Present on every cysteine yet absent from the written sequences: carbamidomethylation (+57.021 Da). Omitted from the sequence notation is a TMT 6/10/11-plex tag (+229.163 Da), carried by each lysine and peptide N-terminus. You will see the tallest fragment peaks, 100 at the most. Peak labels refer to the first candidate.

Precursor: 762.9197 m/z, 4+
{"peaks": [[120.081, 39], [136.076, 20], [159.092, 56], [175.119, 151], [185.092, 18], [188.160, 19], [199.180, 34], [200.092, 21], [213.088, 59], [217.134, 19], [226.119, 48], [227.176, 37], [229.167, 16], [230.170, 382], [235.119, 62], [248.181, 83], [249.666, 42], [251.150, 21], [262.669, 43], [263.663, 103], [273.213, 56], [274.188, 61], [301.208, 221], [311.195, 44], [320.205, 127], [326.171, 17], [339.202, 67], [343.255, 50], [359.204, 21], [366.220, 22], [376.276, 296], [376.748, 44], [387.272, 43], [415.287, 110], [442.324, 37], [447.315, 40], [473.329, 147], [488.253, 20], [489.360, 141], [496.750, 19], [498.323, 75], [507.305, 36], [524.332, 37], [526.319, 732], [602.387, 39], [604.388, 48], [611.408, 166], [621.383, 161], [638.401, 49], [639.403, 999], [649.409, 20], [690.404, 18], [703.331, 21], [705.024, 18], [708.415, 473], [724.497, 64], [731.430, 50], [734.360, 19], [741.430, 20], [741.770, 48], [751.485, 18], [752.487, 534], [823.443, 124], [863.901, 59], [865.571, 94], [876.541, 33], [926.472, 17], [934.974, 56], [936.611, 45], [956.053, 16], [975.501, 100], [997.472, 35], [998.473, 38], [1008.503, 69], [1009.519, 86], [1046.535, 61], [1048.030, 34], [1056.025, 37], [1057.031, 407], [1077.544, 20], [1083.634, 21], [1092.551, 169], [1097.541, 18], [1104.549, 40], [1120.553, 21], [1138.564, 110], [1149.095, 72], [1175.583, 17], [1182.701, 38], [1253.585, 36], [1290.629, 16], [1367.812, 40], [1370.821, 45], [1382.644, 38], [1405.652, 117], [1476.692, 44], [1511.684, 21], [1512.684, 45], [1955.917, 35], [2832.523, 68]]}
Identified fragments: 120.08 (imm(F)) | 159.09 (imm(W)) | 175.12 (y(1)) | 185.09 (SP internal) | 199.18 (LL-CO internal) | 226.12 (PQ internal) | 227.18 (LL internal) | 230.17 (intact tag) | 235.12 (PH internal) | 251.15 (HI internal) | 262.67 (y(4)++) | 273.21 (a(1)) | 274.19 (y(2)) | 301.21 (b(1)) | 311.20 (y(5)++) | 339.20 (PQL internal) | 387.27 (y(3)) | 496.75 (y(8)-NH3++) | 498.32 (a(3)) | 507.31 (y(4)-NH3) | 524.33 (y(4)) | 526.32 (b(3)) | 602.39 (PFK internal) | 611.41 (a(4)) | 621.38 (y(5)) | 639.40 (b(4)) | 690.40 (y(6)-H2O) | 705.02 (y(15)+++) | 708.42 (y(6)) | 724.50 (a(5)) | 731.43 (PFKE internal) | 752.49 (b(5)) | 823.44 (y(7)) | 865.57 (b(6)) | 934.97 (y(13)++) | 936.61 (b(7)) | 956.05 (b(13)++) | 975.50 (PFKEED internal) | 1008.50 (y(14)++) | 1009.52 (y(8)) | 1048.03 (y(15)-H2O++) | 1057.03 (y(15)++) | 1092.55 (y(16)++) | 1120.55 (y(9)-H2O) | 1138.56 (y(9)) | 1149.10 (y(17)++) | 1253.59 (y(10)) | 1382.64 (y(11)) | 1511.68 (y(12))
Interpretation: APQLLIAPFKEEDEWDSPHIVR, probability 99%
Modifications: only the fixed ones
Chemical formula: C135[13C]8H220N32[15N]2O39
Protein match: Prolyl 4-hydroxylase subunit alpha-2 (P4HA2, O15460)
Protein positions: 319-340
Protein's organism: Homo sapiens
Observed mass: 3047.650 Da
Residues the ladder does not order: P2-Q3

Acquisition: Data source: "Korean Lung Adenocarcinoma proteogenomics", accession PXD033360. Species: Homo sapiens. Experimental condition: material: lung tissue; clinical group: never-smoker lung adenocarcinoma without EGFR or ALK alteration; extract: tryptic peptides, high-pH reversed-phase fraction, global proteome; fraction: 8. Proteolysis: trypsin. Tandem mass spectra were obtained on Q Exactive by means of HCD fragmentation.